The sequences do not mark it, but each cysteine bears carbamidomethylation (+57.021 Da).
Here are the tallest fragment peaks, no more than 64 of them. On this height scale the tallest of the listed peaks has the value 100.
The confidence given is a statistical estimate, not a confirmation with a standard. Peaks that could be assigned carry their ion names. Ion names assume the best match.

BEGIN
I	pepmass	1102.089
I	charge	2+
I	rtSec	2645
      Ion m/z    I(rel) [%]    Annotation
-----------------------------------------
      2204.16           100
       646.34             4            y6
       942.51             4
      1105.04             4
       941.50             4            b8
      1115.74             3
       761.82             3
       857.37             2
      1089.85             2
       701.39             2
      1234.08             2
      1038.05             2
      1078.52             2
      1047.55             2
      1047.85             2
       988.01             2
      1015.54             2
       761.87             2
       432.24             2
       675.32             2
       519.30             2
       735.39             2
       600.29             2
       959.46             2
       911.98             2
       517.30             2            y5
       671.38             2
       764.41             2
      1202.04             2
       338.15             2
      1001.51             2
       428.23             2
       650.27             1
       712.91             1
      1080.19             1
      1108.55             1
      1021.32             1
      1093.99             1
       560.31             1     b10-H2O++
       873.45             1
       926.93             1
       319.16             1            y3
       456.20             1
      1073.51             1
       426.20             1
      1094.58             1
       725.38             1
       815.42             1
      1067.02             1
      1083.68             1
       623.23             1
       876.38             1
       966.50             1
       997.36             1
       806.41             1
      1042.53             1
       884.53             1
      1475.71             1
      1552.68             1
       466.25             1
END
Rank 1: LKDGWVELPVTGVYEVVDGK (prob. 60%)

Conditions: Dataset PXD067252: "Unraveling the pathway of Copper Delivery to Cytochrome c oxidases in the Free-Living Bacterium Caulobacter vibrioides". Sample from Caulobacter vibrioides NA1000. The proteins underwent trypsin digestion. For these measurements the instrument was timsTOF Pro.